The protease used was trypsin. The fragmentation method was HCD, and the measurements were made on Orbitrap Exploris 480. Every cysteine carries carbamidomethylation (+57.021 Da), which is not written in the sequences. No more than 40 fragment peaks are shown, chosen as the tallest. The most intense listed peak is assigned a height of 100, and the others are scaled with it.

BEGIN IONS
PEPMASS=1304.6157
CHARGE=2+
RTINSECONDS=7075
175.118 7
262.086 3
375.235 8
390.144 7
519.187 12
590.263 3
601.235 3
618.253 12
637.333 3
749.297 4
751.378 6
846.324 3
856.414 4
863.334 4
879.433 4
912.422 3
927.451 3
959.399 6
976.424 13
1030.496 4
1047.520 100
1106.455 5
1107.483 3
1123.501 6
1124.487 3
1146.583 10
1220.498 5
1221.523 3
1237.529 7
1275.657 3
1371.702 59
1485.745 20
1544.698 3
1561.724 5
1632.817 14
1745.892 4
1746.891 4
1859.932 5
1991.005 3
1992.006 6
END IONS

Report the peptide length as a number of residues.
22 residues in total.

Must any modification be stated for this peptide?
Yes, the following: oxidation on M1.

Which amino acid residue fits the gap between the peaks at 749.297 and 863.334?
The gap is 114.037, which matches asparagine (N), residue mass 114.043.

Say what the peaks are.
175.118: y1 +R | 375.235: y3 +SI | 637.333: y5 +FD | 751.378: y6 +N | 879.433: y7 +Q | 1047.520: y9 +PA | 1146.583: y10 +V | 1371.702: y12 +PQ | 1485.745: y13 +N | 1632.817: y14 +F | 1745.892: y15 +L | 1859.932: y16 +N | 1991.005: y17 +M | 262.086: b2 +M(ox)N | 390.144: b3 +Q | 519.187: b4 +E | 618.253: b5 +V | 749.297: b6 +M | 863.334: b7 +N | 976.424: b8 +L | 1123.501: b9 +F | 1237.529: b10 +N | 1561.724: b13 +PQV | 1030.496: y9-NH3 | 601.235: b5-NH3 | 846.324: b7-NH3 | 912.422: b8-CH4SO | 959.399: b8-NH3 | 1106.455: b9-NH3 | 1220.498: b10-NH3 | 1544.698: b13-NH3 | 590.263: a5 | 1746.891: y15 isotope | 1992.006: y17 isotope

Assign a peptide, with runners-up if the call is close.
1. M(ox)NQEVMNLFNPQVPAQNFDSIR [secure, 99%]

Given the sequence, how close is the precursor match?
-1.6 ppm, based on a calculated m/z of 1304.6178.